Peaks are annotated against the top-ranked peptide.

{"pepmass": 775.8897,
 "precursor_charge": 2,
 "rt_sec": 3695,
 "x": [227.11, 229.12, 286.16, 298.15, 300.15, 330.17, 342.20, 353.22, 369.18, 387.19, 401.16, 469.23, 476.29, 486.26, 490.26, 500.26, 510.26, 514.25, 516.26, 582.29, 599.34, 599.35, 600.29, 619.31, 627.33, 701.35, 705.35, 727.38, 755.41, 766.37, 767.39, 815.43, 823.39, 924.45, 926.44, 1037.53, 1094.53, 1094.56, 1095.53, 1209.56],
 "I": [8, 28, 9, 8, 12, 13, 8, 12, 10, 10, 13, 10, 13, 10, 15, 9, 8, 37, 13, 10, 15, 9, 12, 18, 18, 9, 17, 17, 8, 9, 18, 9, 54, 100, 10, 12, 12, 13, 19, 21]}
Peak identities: 490.26 = y4; 619.31 = y5 +E; 766.37 = y6 +F; 823.39 = y7 +G; 924.45 = y8 +T; 1037.53 = y9 +I; 1094.56 = y10 +G; 1209.56 = y11 +D; 229.12 = b2 +DL; 342.20 = b3 +I; 514.25 = b5 +DG; 627.33 = b6 +I; 510.26 = y9-H2O++; 486.26 = a5; 767.39 = p-NH3++; 387.19 = internal-DGIT
Top candidate: DLIDGITGFEESVR - 0.99
Mods: none | Chemical formula: C67H107N17O25

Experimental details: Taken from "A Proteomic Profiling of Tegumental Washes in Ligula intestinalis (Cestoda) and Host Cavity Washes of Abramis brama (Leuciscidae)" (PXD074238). The sample: extract: PBS wash with protease inhibitors. Proteolytic enzyme: trypsin. The data come from timsTOF Pro.